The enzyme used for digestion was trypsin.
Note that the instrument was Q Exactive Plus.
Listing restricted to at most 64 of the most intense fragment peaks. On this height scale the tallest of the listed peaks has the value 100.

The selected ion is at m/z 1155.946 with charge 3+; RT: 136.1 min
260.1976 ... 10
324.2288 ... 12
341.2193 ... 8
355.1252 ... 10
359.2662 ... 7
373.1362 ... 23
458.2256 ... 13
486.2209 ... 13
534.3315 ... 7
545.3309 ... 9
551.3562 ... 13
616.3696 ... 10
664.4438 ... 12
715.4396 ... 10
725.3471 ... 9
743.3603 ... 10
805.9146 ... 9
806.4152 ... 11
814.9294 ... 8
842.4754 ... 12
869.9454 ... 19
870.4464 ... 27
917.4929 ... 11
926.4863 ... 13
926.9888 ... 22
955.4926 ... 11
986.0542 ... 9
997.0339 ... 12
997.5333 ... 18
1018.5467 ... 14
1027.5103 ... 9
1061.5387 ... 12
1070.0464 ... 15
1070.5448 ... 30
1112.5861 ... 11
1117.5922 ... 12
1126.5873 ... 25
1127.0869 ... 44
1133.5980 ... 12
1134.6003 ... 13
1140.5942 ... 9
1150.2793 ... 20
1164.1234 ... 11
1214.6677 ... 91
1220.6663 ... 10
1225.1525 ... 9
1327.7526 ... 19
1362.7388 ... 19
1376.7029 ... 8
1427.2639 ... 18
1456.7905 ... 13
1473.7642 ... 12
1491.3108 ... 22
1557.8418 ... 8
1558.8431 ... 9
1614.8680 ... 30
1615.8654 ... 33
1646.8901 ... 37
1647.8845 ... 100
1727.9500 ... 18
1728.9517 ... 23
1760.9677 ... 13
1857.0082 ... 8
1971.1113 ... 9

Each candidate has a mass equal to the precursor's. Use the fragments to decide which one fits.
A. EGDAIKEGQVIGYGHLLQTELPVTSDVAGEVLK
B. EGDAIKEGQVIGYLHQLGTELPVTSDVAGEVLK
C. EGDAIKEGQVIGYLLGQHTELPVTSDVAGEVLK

B fits best. How many b and y ions match? 19 for A, 25 for B and 21 for C.

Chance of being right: 0.99
Matched peaks:
260.20 y2
359.27 y3
545.33 y5
616.37 y6
715.44 y7
917.49 y9
1018.55 y10
1214.67 y12
1327.75 y13
1456.79 y14
1557.84 y15
1614.87 y16
1727.95 y17
997.03 y19 2+
373.14 b4
486.22 b5
743.36 b7
1027.51 b10
1140.59 b11
1473.76 b14
805.91 b15 2+
869.95 b16 2+
926.49 b17 2+
1070.05 b20 2+
1126.59 b21 2+
355.13 b4-H2O
725.35 b7-H2O
1061.54 b20-NH3 2+
458.23 a5
1150.28 precursor-NH3 3+
806.42 b15 2+ iso1
870.45 b16 2+ iso1
926.99 b17 2+ iso1
997.53 y19 2+ iso1
1070.54 b20 2+ iso1
1127.09 b21 2+ iso1
1558.84 y15 iso1
1615.87 y16 iso1
1728.95 y17 iso1
Looks chimeric with: LNLPILPTTTIGSFPQTVELR (2+, m/z 1155.66): b3 341.22, b5 551.36, b6 664.44, y7 842.48, y10 1133.60, y15 1646.89